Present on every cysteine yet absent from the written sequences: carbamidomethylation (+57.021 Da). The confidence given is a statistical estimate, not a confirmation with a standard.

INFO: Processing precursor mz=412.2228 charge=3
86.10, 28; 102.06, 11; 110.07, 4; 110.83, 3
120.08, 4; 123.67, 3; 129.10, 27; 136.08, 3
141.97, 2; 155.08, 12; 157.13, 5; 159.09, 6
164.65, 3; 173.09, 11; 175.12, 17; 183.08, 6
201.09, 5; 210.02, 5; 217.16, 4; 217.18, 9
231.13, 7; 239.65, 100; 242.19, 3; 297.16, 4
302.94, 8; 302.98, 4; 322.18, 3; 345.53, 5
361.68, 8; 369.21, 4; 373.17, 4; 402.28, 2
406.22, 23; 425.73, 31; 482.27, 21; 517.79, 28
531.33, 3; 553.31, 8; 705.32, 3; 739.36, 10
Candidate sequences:
1. EAALKEDFRR - secure, 99%
PTMs: none
Molecular formula: C53H87N17O17
Calculated mass: 1233.6466 Da
Precursor mass error: -0.0 ppm
Bonds covered: 8 of 9
From protein: SUN domain-containing protein 2 (SUN2, Q9UH99)
Measured neutral mass: 1233.647 Da
Marked peaks:
  239.65 y3++
  425.73 y6++
  86.10 Imm-L/I
  517.79 y8++
  406.22 precursor-H2O+++
  482.27 y7++
  175.12 y1
  173.09 a2
  102.06 a1
  739.36 b7-H2O
  553.31 y9++
  361.68 y5++
  231.13 y3-NH3++
  183.08 b2-H2O
  201.09 b2
  345.53 y8+++
  373.17 KED internal
  120.08 Imm-F
  297.16 y4++
  369.21 y9+++
  242.19 LK internal
  705.32 y5-NH3

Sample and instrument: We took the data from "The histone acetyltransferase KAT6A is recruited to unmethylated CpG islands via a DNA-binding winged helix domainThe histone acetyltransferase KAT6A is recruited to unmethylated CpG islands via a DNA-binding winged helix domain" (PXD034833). Sampled organism(s): Homo sapiens. Experimental condition: strain: HEK293; material: cells; extract: FLAG immunoprecipitation. Enzyme used for proteolysis: trypsin. The fragmentation method was HCD, and the measurements were made on Q Exactive HF.